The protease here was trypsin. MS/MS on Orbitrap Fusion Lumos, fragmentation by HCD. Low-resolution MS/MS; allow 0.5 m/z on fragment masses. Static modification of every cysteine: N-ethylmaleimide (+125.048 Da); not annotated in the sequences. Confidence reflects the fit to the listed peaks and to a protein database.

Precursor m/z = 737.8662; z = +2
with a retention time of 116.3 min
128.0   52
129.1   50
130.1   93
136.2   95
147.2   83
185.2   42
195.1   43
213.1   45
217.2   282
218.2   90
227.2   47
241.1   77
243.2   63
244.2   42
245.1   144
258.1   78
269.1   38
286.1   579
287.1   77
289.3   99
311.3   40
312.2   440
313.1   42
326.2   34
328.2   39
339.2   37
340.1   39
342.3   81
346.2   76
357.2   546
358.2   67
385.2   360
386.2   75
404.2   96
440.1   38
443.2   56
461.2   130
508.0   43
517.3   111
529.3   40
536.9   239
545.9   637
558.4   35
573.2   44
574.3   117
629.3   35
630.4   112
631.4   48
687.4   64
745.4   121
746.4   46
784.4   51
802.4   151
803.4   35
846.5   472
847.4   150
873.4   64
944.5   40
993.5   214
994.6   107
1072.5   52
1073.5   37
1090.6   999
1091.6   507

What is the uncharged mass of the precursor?
Mass (neutral) 1473.718 Da, computed as (m/z − 1.00728) × 2.

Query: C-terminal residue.
Lysine, i.e. K.

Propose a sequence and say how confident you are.
CGVPFTDLLDAAK, confident, 99%

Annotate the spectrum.
147.2 → y1 +K
218.2 → y2 +A
289.3 → y3 +A
404.2 → y4 +D
517.3 → y5 +L
630.4 → y6 +L
745.4 → y7 +D
846.5 → y8 +T
993.5 → y9 +F
1090.6 → y10 +P
545.9 → y10^2+
286.1 → b2 +CG
385.2 → b3 +V
629.3 → b5 +PF
130.1 → y1-NH3
1072.5 → y10-H2O
536.9 → y10-H2O^2+
269.1 → b2-NH3
258.1 → a2
357.2 → a3
631.4 → y6 13C
746.4 → y7 13C
847.4 → y8 13C
994.6 → y9 13C
1091.6 → y10 13C

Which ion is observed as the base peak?
The peak at m/z 1090.6 is the ion y10, which here means the last 10 residues (PFTDLLDAAK), charge 1+.